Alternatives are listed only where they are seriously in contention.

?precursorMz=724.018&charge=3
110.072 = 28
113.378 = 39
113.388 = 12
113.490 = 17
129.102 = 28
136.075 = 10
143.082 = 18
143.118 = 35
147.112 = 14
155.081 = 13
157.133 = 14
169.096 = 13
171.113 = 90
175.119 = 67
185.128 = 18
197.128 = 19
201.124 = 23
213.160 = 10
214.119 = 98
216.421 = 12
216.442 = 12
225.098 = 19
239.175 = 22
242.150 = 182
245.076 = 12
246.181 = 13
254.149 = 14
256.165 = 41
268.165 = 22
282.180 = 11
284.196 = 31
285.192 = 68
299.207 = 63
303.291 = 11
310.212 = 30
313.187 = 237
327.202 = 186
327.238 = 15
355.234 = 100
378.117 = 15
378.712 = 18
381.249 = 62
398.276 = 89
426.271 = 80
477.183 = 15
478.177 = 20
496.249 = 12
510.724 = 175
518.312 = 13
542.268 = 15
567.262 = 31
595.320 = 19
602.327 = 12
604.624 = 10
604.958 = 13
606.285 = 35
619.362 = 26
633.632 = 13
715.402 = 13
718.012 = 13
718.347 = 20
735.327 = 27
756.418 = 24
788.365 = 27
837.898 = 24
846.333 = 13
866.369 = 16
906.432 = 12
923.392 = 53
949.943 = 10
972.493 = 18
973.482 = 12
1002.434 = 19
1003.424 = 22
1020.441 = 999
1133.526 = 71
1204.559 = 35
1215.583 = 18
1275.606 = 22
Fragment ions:
immonium H	110.072
y1	175.119
b3-H2O	254.149
y6++	378.712
b5	496.249
y4	518.312
y9-NH3++	542.268
b6	595.320
y5-NH3	602.327
y5	619.362
y16+++	633.632
precursor-H2O+++	718.012
precursor-NH3+++	718.347
y6	756.418
y13++	788.365
y14++	837.898
y15++	906.432
y16++	949.943
y8	972.493
y10	1215.583
Leading candidate: ASISHVTC(+57.02)VDQSEHTMVLR
Confidence: good
Could also be: nothing close
Mods: carbamidomethylation on C8
Chemical formula: C89H148N28O31S2
Calculated monoisotopic mass: 2169.0307 Da
Bonds covered: 10 of 18
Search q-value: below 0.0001
Source protein: Phospholipid transfer protein C2CD2L (C2CD2L, O14523)
Position in protein: 135-153
Neutral mass: 2169.032 Da
Order not fixed by the main ion series: A1-I3, T7-V9, D10-Q11, S12-E13, M16-L18
Looks chimeric with: VAAALPGMESTQDR, 2+, precursor 723.36. Ions: b2 171.113, b3 242.150, b4 313.187, b5 426.271, y5 606.285, y6 735.327, y7 866.369, y8 923.392, y9 1020.441, y10 1133.526, y11 1204.559, y12 1275.606

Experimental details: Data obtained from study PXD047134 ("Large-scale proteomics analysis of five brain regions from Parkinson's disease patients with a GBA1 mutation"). This one is from Homo sapiens. Experimental condition: material: brain tissue; clinical group: idiopathic Parkinson's disease. Peptides were produced with trypsin as the protease. Note that the data were acquired on Q Exactive HF with HCD fragmentation.